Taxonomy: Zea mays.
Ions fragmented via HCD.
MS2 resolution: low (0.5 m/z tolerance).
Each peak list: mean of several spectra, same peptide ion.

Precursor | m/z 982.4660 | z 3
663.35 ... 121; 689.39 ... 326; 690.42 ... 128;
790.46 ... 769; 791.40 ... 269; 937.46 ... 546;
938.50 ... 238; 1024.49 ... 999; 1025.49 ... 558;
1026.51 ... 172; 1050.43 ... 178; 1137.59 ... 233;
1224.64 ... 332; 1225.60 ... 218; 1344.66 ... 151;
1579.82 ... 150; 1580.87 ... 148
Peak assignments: [(689.39, "y_6"), (690.42, "y_6 iso1"), (790.46, "y_7"), (791.40, "y_7 iso1"), (937.46, "y_8"), (938.50, "y_8 iso1"), (1024.49, "y_9"), (1025.49, "y_9 iso1"), (1050.43, "b_10"), (1137.59, "y_10"), (1224.64, "y_11"), (1225.60, "y_11 iso1"), (1579.82, "y_14"), (1580.87, "y_14 iso1")]
First choice: FTSAQISDAEVGC[+57.0215]PEESLSFTSNSILR 90%
PTMs: carbamidomethylation on C13
Formula: C125H197N33O47S
Calculated monoisotopic mass: 2944.3760 Da
Bond coverage: 8 of 26
Order taken from the database: F1-E10, V11-C13, P14-E16, S22-R27